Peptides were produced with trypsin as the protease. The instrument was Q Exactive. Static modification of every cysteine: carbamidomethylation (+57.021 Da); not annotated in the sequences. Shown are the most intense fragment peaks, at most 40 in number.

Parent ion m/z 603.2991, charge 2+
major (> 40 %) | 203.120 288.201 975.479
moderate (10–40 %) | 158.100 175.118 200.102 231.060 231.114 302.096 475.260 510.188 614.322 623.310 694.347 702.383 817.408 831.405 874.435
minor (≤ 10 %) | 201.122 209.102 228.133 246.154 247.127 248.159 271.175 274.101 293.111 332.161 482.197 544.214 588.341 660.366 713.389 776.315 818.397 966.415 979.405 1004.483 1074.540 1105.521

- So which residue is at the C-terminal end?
  R, arginine.

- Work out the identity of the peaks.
  175.118: y1; 246.154: y2; 475.260: y4; 588.341: y5; 702.383: y6; 817.408: y7; 874.435: y8; 975.479: y9; 1074.540: y10; 231.114: b2; 332.161: b3; 203.120: a2; 201.122: internal-VT; 228.133: internal-NI; 274.101: internal-TGD

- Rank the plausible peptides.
  MVTGDNIQTAR (0.98)

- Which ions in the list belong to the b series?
  b2 and b3.

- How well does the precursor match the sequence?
  We calculate m/z 603.3008, so the error is -2.8 ppm.